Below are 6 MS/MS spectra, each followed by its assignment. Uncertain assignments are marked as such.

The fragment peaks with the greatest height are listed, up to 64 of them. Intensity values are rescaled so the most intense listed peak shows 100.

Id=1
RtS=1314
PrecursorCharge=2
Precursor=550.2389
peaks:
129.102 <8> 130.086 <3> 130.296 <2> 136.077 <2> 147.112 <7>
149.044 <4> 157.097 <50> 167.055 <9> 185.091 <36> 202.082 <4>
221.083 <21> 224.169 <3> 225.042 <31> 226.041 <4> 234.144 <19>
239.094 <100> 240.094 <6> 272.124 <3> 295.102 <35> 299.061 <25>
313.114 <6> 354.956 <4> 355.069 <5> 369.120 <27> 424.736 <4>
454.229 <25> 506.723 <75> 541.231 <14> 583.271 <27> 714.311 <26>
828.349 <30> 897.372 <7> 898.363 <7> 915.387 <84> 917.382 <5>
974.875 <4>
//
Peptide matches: {"SPSNMEGYSK": "near certain"}
From protein: Coxsackievirus and adenovirus receptor (CXADR, P78310) | Observed mass: 1098.463 Da
Fragment matches: y1-H2O at 129.102 | y1-NH3 at 130.086 | Y immonium at 136.077 | y1 at 147.112 | a2 at 157.097 | b2 at 185.091 | internal SN at 202.082 | y2 at 234.144 | b3 at 272.124 | y4 at 454.229 | y9++ at 506.723 | parent-H2O++ at 541.231 | y5 at 583.271 | y6 at 714.311 | y7 at 828.349 | y8-H2O at 897.372 | y8-NH3 at 898.363 | y8 at 915.387

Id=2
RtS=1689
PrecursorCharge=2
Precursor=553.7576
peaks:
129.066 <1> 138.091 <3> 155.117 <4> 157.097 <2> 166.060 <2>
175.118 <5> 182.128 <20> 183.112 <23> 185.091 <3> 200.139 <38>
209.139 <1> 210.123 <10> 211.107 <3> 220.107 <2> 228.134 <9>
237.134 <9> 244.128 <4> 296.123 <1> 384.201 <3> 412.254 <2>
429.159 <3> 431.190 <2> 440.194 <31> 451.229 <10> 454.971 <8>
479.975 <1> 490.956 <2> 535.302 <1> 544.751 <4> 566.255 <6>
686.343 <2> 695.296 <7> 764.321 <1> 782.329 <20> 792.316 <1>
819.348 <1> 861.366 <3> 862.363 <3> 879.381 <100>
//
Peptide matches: {"QVPSEDFER": "near certain"}
From protein: Coxsackievirus and adenovirus receptor (CXADR, P78310) | Observed mass: 1105.501 Da
Fragment matches: internal PS-CO at 157.097 | y1 at 175.118 | internal PS at 185.091 | a2 at 200.139 | b2-H2O at 210.123 | b2-NH3 at 211.107 | b2 at 228.134 | internal PSED at 429.159 | y7-H2O++ at 431.190 | y7++ at 440.194 | y3 at 451.229 | parent-H2O++ at 544.751 | y4 at 566.255 | y5 at 695.296 | y6-H2O at 764.321 | y6 at 782.329 | y7-H2O at 861.366 | y7-H2O isotope at 862.363 | y7 at 879.381

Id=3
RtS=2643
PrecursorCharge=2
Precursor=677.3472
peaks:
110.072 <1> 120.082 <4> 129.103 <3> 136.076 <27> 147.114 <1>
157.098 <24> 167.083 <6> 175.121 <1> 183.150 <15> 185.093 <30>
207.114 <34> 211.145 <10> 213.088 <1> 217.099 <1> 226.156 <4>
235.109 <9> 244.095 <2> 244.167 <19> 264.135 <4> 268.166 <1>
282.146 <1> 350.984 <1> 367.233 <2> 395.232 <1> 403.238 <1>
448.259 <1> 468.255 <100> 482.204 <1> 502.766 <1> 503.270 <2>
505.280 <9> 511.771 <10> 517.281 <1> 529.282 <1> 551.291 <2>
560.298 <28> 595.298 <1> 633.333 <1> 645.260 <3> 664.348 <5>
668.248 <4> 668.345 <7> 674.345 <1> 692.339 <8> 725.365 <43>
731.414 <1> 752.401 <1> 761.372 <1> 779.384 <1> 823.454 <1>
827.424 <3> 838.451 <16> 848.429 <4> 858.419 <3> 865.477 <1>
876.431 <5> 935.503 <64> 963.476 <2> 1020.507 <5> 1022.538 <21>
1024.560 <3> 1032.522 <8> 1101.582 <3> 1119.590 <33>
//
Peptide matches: {"AYPSPLGYGGFPK": "near certain"}
From protein: Methionine aminopeptidase 1D, mitochondrial (METAP1D, Q6UB28) | Observed mass: 1352.680 Da
Fragment matches: F immonium at 120.082 | y1-H2O at 129.103 | Y immonium at 136.076 | y1 at 147.114 | internal PS-CO at 157.098 | internal PS-H2O at 167.083 | internal PL-CO at 183.150 | internal PS at 185.093 | a2 at 207.114 | internal PL at 211.145 | b2-H2O at 217.099 | y2-H2O at 226.156 | b2 at 235.109 | y2 at 244.167 | internal PSP-H2O at 264.135 | internal PLG at 268.166 | internal PSP at 282.146 | internal PSPL at 395.232 | y4 at 448.259 | y9++ at 468.255 | y10-H2O++ at 502.766 | y10-H2O++ isotope at 503.270 | y5 at 505.280 | y10++ at 511.771 | y11-H2O++ at 551.291 | y11++ at 560.298 | y6 at 668.345 | y7 at 725.365 | y8 at 838.451 | y9 at 935.503 | y10 at 1022.538 | y11-H2O at 1101.582 | y11 at 1119.590

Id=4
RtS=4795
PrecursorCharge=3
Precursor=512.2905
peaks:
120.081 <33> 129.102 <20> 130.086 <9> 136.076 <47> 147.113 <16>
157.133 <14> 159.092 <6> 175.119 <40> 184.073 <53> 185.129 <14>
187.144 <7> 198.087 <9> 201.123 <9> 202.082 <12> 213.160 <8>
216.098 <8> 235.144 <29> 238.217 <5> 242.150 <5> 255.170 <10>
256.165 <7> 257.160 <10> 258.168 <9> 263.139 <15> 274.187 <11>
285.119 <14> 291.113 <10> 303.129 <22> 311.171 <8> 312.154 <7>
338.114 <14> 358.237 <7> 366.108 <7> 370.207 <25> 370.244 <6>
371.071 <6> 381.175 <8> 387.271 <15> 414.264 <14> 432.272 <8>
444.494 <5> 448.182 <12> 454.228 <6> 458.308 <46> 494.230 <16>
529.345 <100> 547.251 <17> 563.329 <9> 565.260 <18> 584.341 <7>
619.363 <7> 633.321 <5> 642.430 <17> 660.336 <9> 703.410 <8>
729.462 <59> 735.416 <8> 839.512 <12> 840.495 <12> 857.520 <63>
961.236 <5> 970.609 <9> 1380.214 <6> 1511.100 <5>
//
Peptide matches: {"VYSNTIQSLAAIVR": "near certain"}
From protein: Guanine nucleotide-binding protein G(o) subunit alpha (GNAO1, P09471) | Observed mass: 1533.850 Da
Fragment matches: Y immonium at 136.076 | internal LA-CO at 157.133 | y1 at 175.119 | internal SN-H2O at 184.073 | internal LA at 185.129 | internal NT-H2O at 198.087 | internal SL at 201.123 | internal SN at 202.082 | internal IV at 213.160 | internal NT at 216.098 | a2 at 235.144 | internal IQ at 242.150 | internal LAA at 256.165 | y2-NH3 at 257.160 | b2 at 263.139 | y2 at 274.187 | internal SNT-H2O at 285.119 | internal SNT at 303.129 | y3-NH3 at 370.244 | y3 at 387.271 | y4 at 458.308 | y5 at 529.345 | b5-H2O at 547.251 | b5 at 565.260 | y11-H2O++ at 584.341 | y6 at 642.430 | b6-H2O at 660.336 | y7 at 729.462 | y8-H2O at 839.512 | y8-NH3 at 840.495 | y8 at 857.520 | y9 at 970.609

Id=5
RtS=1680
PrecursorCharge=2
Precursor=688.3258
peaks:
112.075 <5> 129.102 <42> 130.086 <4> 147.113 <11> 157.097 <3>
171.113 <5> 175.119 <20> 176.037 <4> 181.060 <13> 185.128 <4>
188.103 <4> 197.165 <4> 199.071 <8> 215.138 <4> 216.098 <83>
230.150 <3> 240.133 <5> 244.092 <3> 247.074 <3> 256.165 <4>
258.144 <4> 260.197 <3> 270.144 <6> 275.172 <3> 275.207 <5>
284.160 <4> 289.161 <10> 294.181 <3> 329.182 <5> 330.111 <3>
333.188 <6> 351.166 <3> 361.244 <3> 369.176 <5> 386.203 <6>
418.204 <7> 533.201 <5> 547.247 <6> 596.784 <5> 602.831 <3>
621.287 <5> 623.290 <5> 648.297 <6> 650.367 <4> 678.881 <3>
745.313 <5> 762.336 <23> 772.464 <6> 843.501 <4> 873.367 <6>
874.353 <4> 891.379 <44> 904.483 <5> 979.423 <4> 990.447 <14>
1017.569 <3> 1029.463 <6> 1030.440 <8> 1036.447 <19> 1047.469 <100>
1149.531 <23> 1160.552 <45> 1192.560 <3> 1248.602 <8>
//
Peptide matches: {"SQIGVENTEENR": "near certain"}
From protein: Fructose-bisphosphate aldolase C (ALDOC, P09972) | Observed mass: 1374.637 Da
Fragment matches: internal GV-CO at 129.102 | internal GV at 157.097 | internal IG at 171.113 | y1 at 175.119 | a2 at 188.103 | b2-NH3 at 199.071 | b2 at 216.098 | internal EN at 244.092 | y2 at 289.161 | b3 at 329.182 | b4-NH3 at 369.176 | b4 at 386.203 | y3 at 418.204 | y4 at 547.247 | y5 at 648.297 | y6-NH3 at 745.313 | y6 at 762.336 | y7-H2O at 873.367 | y7-NH3 at 874.353 | y7 at 891.379 | y8 at 990.447 | y9-H2O at 1029.463 | y9-NH3 at 1030.440 | y9 at 1047.469 | y10 at 1160.552

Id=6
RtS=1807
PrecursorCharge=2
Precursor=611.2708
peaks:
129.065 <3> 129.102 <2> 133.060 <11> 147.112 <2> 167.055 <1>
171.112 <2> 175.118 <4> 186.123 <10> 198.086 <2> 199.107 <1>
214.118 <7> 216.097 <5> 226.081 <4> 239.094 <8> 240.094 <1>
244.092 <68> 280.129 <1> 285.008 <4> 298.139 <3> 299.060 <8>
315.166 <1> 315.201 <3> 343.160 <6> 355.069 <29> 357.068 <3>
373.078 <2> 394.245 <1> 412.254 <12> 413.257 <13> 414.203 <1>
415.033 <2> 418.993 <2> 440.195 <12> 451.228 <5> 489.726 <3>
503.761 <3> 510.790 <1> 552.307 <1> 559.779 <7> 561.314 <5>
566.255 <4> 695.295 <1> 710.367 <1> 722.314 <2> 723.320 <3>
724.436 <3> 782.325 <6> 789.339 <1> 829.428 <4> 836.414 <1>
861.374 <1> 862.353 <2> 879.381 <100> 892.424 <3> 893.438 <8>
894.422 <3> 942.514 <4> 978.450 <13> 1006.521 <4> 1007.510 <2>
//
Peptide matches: {"N[Deamidated]QVPSEDFER": "toss-up", "NQ[Deamidated]VPSEDFER": "toss-up"}
The peaks do not settle the modification site.
From protein: Coxsackievirus and adenovirus receptor (CXADR, P78310) | Observed mass: 1220.527 Da
Fragment matches (first sequence): y1 at 175.118 | a2 at 216.097 | b2-H2O at 226.081 | b2 at 244.092 | a3 at 315.166 | b3 at 343.160 | y7++ at 440.195 | y3 at 451.228 | y8++ at 489.726 | y4 at 566.255 | y5 at 695.295 | y6 at 782.325 | y7-H2O at 861.374 | y7-NH3 at 862.353 | y7 at 879.381 | y8 at 978.450

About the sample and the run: This one is from Homo sapiens. Fragmentation method: HCD.